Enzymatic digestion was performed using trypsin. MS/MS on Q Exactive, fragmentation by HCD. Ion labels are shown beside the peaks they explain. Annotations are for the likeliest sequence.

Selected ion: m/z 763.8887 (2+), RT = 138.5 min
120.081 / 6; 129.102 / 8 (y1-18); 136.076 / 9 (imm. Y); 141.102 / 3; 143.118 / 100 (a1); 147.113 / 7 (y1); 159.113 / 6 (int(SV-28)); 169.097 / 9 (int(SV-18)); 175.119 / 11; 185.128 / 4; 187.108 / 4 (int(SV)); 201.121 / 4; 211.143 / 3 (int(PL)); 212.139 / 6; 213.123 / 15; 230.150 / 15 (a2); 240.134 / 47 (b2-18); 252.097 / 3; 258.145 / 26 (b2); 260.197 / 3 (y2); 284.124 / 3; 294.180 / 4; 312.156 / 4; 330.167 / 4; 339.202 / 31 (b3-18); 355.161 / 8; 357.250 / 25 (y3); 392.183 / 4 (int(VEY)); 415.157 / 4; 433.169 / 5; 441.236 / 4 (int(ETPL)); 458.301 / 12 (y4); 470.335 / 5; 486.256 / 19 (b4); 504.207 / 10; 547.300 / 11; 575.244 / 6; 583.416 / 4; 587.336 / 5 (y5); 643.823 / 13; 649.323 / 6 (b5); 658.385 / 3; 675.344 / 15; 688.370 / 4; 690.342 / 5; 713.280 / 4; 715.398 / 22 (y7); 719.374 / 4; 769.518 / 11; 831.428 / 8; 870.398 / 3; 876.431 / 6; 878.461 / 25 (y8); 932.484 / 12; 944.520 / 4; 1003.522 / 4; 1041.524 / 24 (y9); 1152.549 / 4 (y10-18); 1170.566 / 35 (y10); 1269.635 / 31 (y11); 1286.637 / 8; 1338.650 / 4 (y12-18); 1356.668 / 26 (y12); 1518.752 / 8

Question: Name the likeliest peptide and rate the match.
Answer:
  [Carbamidomethyl]-ISVEYYGAETPLK (very likely, 85%)

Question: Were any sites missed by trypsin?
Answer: There are none.

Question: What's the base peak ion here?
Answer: Identity of m/z 143.118: a1 - the first residue (I), charge 1+, minus CO.

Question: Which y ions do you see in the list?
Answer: y1, y2, y3, y4, y5, y7, y8, y9, y10, y11 and y12.